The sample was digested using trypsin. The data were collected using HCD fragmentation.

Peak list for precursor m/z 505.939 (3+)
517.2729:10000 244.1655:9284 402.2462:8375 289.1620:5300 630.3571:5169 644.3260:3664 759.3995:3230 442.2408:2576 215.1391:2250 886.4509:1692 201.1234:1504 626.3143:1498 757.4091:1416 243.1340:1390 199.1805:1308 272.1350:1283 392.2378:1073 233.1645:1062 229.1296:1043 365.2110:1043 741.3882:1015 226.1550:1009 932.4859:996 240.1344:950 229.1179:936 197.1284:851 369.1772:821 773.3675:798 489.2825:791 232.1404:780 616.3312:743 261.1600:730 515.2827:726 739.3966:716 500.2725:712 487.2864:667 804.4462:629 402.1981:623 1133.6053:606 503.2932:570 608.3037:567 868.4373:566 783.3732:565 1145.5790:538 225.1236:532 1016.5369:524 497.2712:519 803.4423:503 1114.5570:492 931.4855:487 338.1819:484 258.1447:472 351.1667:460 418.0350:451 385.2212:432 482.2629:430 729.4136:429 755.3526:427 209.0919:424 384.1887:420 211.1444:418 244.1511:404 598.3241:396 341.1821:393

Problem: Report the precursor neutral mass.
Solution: The calculation (m/z − 1.00728) × 3 returns 1514.795 Da.

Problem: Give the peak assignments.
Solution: 517.2729 y5+, 402.2462 y4+, 289.1620 y3+, 630.3571 y6+, 644.3260 b6+, 759.3995 y7+, 215.1391 a2+, 886.4509 b8+, 201.1234 int(SI), 626.3143 b6-H2O+, 757.4091 b7+, 243.1340 b2+, 272.1350 y3-NH3+, 741.3882 y7-H2O+, 240.1344 int(EK-H2O), 229.1179 int(ID), 232.1404 y2+, 616.3312 a6+, 739.3966 b7-H2O+, 500.2725 b4+, 402.1981 int(KEGS), 868.4373 b8-H2O+, 1145.5790 y11+, 225.1236 b2-H2O+, 1016.5369 y10+, 1114.5570 b10+, 258.1447 int(EK), 385.2212 y4-NH3+, 482.2629 b4-H2O+, 729.4136 a7+

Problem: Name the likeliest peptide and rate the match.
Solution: LEKEGSIEIDLGGR - 0.99

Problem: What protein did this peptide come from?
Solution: Isoleucine--tRNA ligase (ileS, Q8KFL5), residues 941 to 954.

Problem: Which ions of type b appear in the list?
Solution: b2, b4, b6, b7, b8 and b10.

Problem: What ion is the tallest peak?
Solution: m/z 517.2729 is y5+: the last 5 residues (DLGGR), charge 1+.